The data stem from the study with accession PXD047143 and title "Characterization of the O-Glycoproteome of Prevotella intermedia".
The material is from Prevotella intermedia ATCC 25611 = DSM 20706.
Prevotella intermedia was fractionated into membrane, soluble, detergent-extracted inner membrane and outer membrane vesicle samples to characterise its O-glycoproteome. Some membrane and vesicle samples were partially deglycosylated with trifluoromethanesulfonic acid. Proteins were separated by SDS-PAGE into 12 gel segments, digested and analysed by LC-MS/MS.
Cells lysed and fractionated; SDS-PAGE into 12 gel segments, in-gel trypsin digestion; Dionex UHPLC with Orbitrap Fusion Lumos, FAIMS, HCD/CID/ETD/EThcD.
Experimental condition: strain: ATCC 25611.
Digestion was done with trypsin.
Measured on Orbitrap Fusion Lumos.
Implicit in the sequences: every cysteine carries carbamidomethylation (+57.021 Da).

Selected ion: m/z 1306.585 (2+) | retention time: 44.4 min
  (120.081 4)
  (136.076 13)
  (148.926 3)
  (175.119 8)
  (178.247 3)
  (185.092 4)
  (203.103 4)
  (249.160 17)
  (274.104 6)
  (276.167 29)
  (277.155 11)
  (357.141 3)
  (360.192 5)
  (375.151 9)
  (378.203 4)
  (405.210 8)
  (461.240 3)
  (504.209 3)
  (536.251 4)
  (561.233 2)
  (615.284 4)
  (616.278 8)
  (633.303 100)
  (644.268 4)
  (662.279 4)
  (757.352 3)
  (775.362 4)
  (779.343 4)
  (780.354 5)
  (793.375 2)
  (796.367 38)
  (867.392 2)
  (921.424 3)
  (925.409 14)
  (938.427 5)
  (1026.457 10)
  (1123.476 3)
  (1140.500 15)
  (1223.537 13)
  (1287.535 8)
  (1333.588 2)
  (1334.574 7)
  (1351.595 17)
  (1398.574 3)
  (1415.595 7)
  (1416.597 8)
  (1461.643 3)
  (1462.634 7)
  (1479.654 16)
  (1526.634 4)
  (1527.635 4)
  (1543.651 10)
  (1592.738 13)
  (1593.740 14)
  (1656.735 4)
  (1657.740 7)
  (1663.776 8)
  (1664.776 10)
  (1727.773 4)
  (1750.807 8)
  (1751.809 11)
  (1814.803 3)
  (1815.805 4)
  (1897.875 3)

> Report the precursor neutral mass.
Evaluating 2 × (m/z − 1.00728) gives 2611.155 Da.

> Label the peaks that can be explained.
175.119 = y1, 276.167 = y2, 405.210 = y3, 536.251 = y4, 633.303 = y5, 796.367 = y6, 925.409 = y7, 1026.457 = y8, 1140.500 = y9, 1287.535 = y10, 1415.595 = y11, 1543.651 = y12, 1656.735 = y13, 1727.773 = y14, 1814.803 = y15, 277.155 = b2, 378.203 = b3, 616.278 = y5-NH3, 779.343 = y6-NH3, 1123.476 = y9-NH3, 1223.537 = y10-CH4SO, 1351.595 = y11-CH4SO, 1398.574 = y11-NH3, 1479.654 = y12-CH4SO, 1526.634 = y12-NH3, 1592.738 = y13-CH4SO, 1663.776 = y14-CH4SO, 1750.807 = y15-CH4SO, 1897.875 = y16-CH4SO, 360.192 = b3-H2O, 461.240 = b4-H2O, 780.354 = b7-H2O, 867.392 = b8-H2O, 938.427 = b9-H2O, 249.160 = a2, 185.092 = int(TT-H2O), 203.103 = int(TT), 274.104 = int(TGD), 375.151 = int(TTGD), 120.081 = imm F, 136.076 = imm Y, 1416.597 = y11 isotope, 1527.635 = y12-NH3 isotope, 1593.740 = y13-CH4SO isotope, 1657.740 = y13 isotope, 1664.776 = y14-CH4SO isotope, 1751.809 = y15-CH4SO isotope, 1815.805 = y15 isotope

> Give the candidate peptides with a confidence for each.
YLTTGDFSALQQM[Oxidation]NTEYPMETR (0.99)

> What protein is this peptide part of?
Gliding motility protein GldB (PIOMA14_I_0725, A0A0S3UI72), residues 46 to 67 (not unique: other genes encoding it, 12).

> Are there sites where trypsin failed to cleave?
Missed cleavages: none.

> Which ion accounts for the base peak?
m/z 633.303 corresponds to y5, i.e. the last 5 residues (PMETR), charge 1+.

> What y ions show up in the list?
y1, y2, y3, y4, y5, y6, y7, y8, y9, y10, y11, y12, y13, y14 and y15.